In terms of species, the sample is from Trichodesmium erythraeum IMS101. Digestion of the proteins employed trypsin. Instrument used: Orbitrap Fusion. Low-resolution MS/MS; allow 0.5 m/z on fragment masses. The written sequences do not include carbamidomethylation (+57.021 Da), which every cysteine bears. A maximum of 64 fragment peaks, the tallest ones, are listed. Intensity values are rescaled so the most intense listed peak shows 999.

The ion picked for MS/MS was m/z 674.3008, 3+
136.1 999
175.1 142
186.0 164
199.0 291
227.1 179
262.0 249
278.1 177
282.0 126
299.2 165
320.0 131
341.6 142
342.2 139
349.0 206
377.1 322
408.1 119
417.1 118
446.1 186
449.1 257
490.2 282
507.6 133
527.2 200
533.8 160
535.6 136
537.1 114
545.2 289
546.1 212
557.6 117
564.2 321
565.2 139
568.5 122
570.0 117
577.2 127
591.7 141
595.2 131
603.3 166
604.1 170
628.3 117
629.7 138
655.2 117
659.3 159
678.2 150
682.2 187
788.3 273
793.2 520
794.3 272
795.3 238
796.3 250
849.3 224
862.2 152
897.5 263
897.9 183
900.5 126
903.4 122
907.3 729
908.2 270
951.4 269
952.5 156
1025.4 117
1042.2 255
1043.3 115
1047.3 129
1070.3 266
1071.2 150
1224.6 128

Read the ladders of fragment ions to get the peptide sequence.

Precursor record: m/z 674.3008 | charge 3+ | neutral mass 2019.881 Da.

y series, reading in from the C-terminus, initial value water plus a proton (19.018):
y2 262.0: +243.0 = a gap (could be D + K/Q, or E + N, or G + W, or R + S, in either order)
y3 377.1: +115.1 = D
y4 490.2: +113.1 = L/I
y5 603.3: +113.1 = L/I
y7 788.3: +185.0 = a gap (could be A + N, or G + K/Q, in either order)
y8 951.4: +163.1 = Y
Remaining mass between the last y ion and MH+: 1069.5 = an unresolved gap

b series (read from the N-terminus; start 1.007, a proton):
b2 320.0: +319.0 = a gap (could be R + Y, in either order)
b3 449.1: +129.1 = E
b4 564.2: +115.1 = D
b5 678.2: +114.0 = N
b6 793.2: +115.0 = D
b7 907.3: +114.1 = N
b8 1070.3: +163.0 = Y

From these steps alone: <319.0>EDNDNYY<185.0>LLD<243.0>. Read L as L or I.

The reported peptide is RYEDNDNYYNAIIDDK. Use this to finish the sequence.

319.0 Da is RY, whose residues add up to 319.164.
185.0 Da is NA, whose residues add up to 185.080.
243.0 Da is DK, whose residues add up to 243.122.
Calculated mass 2019.881 Da; observed 2019.881 Da.

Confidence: 0.99
Identified fragments: immonium Y (136.1), b7 (907.3), b6 (793.2), y3 (377.1), b4 (564.2), y4 (490.2), y7 (788.3), b6 isotope (794.3), b7 isotope (908.2), y8 (951.4), b8 (1070.3), b3 (449.1), y2 (262.0), y5 (603.3), y8 isotope (952.5), b8 isotope (1071.2), b5 (678.2), b4 isotope (565.2), b8++ (535.6), b2 (320.0), y9++ (557.6)